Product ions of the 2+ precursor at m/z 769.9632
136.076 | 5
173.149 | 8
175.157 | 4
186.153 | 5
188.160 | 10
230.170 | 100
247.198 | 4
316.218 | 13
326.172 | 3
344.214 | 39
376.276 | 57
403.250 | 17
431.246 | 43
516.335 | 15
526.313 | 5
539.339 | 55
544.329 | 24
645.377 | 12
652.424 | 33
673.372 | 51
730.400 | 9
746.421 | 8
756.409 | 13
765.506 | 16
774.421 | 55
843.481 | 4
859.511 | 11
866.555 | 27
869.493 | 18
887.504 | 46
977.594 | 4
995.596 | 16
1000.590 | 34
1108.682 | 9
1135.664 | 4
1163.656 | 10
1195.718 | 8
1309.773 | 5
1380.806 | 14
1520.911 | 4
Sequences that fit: {"[+229.1629]-NSLETLLYK[+229.1629]": "99%"}
Molecular formula: C65[13C]8H121N13[15N]2O20; Theoretical neutral mass: 1537.9121 Da; Protein: Breakpoint cluster region protein (BCR, P11274); Residues: 637-645; Precursor neutral mass: 1537.912 Da
Peak annotations:
m/z 376.28: y1
m/z 539.34: y2
m/z 652.42: y3
m/z 765.51: y4
m/z 866.56: y5
m/z 995.60: y6
m/z 1108.68: y7
m/z 1195.72: y8
m/z 344.21: b1
m/z 431.25: b2
m/z 544.33: b3
m/z 673.37: b4
m/z 774.42: b5
m/z 887.50: b6
m/z 1000.59: b7
m/z 1163.66: b8
m/z 977.59: y6-18
m/z 756.41: b5-18
m/z 869.49: b6-18
m/z 316.22: a1
m/z 403.25: a2
m/z 516.34: a3
m/z 645.38: a4
m/z 746.42: a5
m/z 859.51: a6
m/z 1135.66: a8
m/z 136.08: imm Y
m/z 230.17: whole tag

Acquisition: Sample: Homo sapiens. Sample details: material: lysate mix of HEK293, K-562, HepG2 cells and placenta; method: kinobeads pull-down, TMT labelled. For digestion, trypsin was used.